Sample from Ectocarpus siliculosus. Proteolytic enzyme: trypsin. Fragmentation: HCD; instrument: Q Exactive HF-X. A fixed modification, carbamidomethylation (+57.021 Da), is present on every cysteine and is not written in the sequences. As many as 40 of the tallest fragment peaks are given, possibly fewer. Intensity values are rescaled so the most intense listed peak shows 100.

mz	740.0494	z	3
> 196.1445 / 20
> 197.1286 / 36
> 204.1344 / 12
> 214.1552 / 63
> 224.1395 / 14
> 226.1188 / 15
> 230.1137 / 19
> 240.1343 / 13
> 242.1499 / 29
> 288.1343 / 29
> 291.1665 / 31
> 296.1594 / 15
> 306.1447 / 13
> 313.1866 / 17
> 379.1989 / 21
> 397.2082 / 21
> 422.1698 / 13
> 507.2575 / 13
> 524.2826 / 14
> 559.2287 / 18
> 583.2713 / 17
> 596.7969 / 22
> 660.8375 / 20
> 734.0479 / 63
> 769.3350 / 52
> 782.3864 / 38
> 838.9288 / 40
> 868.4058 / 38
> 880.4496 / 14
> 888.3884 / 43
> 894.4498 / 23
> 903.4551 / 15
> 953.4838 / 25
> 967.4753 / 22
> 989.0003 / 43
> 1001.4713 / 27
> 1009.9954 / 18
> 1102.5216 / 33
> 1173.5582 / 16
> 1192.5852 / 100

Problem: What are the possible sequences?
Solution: QLATQINEKPQVVGEYESGK
Match confidence: confident, 99%
Could also be: none in contention

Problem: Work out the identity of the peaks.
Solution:
- 1192.59: y11
- 214.16: a2
- 734.05: prec-H2O+++
- 769.34: y7
- 989.00: y18++
- 838.93: y15++
- 782.39: y14++
- 868.41: y8
- 291.17: y3
- 242.15: b2
- 953.48: y17++
- 894.45: y16-NH3++
- 596.80: y11++
- 967.48: y9
- 397.21: b4-NH3
- 660.84: y12++
- 230.11: internal TQ
- 583.27: y5
- 313.19: b3
- 296.16: b3-NH3
- 226.12: internal PQ
- 224.14: b2-H2O
- 524.28: b5-H2O
- 880.45: b8-H2O
- 204.13: y2

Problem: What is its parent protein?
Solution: Flagellar associated protein, transcriptional coactivator-like protein (Esi_0061_0121, D8LR14), residues 92 to 111.

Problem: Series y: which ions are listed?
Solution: y2, y3, y5, y7, y8, y9, y11, y12, y14, y15, y17 and y18.

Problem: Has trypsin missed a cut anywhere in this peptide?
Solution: None.